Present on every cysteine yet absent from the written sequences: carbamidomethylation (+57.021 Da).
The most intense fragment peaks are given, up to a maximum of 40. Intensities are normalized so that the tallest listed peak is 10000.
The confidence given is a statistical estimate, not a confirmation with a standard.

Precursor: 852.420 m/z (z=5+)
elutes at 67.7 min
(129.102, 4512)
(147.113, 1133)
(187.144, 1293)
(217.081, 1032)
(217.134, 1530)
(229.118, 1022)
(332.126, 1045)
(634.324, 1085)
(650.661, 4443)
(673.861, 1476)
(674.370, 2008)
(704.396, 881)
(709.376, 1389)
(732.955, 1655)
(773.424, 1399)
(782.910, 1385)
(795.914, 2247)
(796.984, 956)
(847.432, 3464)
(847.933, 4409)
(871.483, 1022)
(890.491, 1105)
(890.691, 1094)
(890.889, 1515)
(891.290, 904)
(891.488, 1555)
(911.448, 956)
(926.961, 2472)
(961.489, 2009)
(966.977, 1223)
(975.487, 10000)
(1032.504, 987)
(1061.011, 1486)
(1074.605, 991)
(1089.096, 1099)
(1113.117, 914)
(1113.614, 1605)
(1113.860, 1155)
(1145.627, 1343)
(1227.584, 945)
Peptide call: KDLYLASVFHATAFELDTDGNPFDQDIYGREELRSPK
Confidence in the match: strong
Mods: none; Bond coverage: 14 of 36; Species: Homo sapiens; Observed mass: 4257.064 Da
Ions assigned: y16^2 = 975.487; y1-H2O = 129.102; y16^3 = 650.661; b15^2 13C = 847.933; b15^2 = 847.432; y15^2 = 926.961; y13^2 = 795.914; b17^2 = 961.489; y11^2 = 674.370; y18^2 = 1061.011; b12^2 = 673.861; b7-H2O = 773.424; b13^2 = 709.376; b14^2 = 782.910; y16-NH3^2 = 966.977; y1 = 147.113; b8 = 890.491; DT internal = 217.081; DL internal = 229.118; y17^2 = 1032.504; b6 = 704.396

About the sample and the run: Organism(s): Homo sapiens. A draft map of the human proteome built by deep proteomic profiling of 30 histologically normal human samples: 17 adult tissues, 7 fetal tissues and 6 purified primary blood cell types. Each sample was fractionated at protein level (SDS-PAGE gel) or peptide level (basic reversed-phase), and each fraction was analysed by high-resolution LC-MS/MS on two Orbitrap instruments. The sample: clinical group: histologically normal; time: fetal; material: ovary; extract: basic reversed-phase peptide fractionation; method: basic reversed-phase fractionation, LTQ Orbitrap Elite; fraction: 13. Cleaved with trypsin. Frag. method: HCD.